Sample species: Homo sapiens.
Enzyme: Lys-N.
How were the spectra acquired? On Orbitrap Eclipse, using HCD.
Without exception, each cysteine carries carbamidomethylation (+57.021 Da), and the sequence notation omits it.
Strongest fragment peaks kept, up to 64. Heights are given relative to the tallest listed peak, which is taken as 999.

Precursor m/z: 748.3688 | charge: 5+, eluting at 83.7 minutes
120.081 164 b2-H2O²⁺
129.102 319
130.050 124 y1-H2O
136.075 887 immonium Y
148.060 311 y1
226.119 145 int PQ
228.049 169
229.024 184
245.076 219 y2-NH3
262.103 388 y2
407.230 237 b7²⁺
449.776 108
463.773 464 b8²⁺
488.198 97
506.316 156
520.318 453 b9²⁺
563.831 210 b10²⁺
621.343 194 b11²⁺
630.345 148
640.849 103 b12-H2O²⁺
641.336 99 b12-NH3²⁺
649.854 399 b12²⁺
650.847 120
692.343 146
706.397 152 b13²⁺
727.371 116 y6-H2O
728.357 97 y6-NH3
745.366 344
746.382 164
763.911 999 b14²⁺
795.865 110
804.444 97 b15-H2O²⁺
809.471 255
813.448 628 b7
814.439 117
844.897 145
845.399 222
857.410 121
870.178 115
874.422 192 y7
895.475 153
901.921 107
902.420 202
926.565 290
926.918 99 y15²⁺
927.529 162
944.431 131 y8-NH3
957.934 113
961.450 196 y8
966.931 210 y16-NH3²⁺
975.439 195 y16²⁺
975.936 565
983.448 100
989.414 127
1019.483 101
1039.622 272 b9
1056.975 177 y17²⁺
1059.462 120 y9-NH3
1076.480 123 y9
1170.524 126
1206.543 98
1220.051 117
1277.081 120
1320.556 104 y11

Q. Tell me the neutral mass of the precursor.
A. Evaluating 5 × (m/z − 1.00728) gives 3736.808 Da.

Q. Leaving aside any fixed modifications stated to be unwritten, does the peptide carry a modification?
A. Yes. Reportable: deamidation on N11.

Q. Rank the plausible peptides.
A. KQRITADLLSN(deam)GIDVYPQKEFDEDSEDRLVNE (0.98)

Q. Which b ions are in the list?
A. b7, b8, b9, b10, b11, b12, b13 and b14.

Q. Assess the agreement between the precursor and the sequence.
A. The error is +0.2 ppm relative to the theoretical m/z of 748.3686.

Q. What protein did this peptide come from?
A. Septin-9 (SEPTIN9, Q9UHD8), residues 458 to 489.

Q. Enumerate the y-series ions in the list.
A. y1, y2, y7, y8, y9, y11, y15, y16 and y17.